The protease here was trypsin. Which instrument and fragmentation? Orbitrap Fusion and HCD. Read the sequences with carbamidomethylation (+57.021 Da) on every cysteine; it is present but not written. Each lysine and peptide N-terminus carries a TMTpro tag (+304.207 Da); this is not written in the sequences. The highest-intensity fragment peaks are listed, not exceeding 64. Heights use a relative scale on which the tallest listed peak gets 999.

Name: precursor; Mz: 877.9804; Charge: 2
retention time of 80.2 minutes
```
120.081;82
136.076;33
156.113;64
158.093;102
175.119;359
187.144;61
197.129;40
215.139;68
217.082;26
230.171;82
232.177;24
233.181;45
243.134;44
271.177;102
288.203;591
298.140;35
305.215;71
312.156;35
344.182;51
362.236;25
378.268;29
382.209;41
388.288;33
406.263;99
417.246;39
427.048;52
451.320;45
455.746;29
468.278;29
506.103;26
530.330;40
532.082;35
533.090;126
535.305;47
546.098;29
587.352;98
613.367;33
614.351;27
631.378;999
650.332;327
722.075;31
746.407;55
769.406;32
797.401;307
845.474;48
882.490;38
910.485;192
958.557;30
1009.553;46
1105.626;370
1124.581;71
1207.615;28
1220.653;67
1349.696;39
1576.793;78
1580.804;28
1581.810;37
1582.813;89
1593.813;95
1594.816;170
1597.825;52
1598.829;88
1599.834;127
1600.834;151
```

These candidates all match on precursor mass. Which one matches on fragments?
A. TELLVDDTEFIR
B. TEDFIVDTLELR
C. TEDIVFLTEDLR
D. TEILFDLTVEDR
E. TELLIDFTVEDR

Answer: B

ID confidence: almost certain, 99%
Marked peaks: 175.119 -> y(1); 288.203 -> y(2); 417.246 -> y(3); 530.330 -> y(4); 631.378 -> y(5); 746.407 -> y(6); 845.474 -> y(7); 958.557 -> y(8); 1105.626 -> y(9); 1220.653 -> y(10); 1349.696 -> y(11); 406.263 -> b(1); 535.305 -> b(2); 650.332 -> b(3); 797.401 -> b(4); 910.485 -> b(5); 1009.553 -> b(6); 1124.581 -> b(7); 158.093 -> y(1)-NH3; 271.177 -> y(2)-NH3; 613.367 -> y(5)-H2O; 614.351 -> y(5)-NH3; 1207.615 -> b(8)-H2O; 378.268 -> a(1); 769.406 -> a(4); 882.490 -> a(5); 187.144 -> internal TL-CO; 197.129 -> internal TL-H2O; 215.139 -> internal TL; 217.082 -> internal DT; 243.134 -> internal LE; 344.182 -> internal TLE; 120.081 -> immonium F; 305.215 -> tag ion